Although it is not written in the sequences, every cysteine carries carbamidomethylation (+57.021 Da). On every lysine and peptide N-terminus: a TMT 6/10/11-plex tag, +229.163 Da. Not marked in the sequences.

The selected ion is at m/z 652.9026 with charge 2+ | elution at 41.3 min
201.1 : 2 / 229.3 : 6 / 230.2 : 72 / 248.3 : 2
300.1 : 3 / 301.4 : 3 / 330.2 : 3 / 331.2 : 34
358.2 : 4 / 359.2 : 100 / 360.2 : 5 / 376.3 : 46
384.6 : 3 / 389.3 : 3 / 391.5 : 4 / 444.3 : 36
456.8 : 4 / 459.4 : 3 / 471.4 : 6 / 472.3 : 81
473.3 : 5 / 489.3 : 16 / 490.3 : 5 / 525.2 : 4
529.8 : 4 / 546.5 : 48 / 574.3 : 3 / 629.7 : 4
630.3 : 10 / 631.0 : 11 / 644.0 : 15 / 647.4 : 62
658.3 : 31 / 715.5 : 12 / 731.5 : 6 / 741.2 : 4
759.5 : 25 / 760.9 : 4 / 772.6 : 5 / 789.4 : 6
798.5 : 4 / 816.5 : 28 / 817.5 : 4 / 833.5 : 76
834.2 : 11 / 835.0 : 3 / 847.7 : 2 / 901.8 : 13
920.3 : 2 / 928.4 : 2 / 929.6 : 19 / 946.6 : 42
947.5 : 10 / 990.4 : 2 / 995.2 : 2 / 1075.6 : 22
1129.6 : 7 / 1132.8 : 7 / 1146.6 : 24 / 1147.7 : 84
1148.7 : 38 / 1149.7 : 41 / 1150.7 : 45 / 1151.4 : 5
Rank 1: EIWTGLK, 99%
Elemental formula: C56[13C]8H103N11[15N]2O15; Calculated monoisotopic mass: 1303.7906 Da; Share of listed intensity explained: 60%
Identified fragments: 359.2: b1, 472.3: b2, 833.5: y5, 647.4: y4, 546.5: y3, 376.3: y1, 946.6: y6, 444.3: a2, 331.2: a1, 658.3: b3, 816.5: b5, 759.5: b4, 929.6: b6 or y6-NH3, 489.3: y2, 644.0: parent-H2O++, 630.3: a3, 947.5: y6 isotope, 731.5: a4, 471.4: y2-H2O, 473.3: b2 isotope, 360.2: b1 isotope, 490.3: y2 isotope, 798.5: b5-H2O, 358.2: y1-H2O, 817.5: b5 isotope

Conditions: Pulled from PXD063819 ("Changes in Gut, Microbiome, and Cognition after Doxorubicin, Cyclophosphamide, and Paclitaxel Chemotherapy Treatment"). The analysed material came from Mus musculus. The digesting enzyme was trypsin. The measurements were made on Orbitrap Eclipse. Fragments were measured at unit resolution, so match them within 0.5 m/z.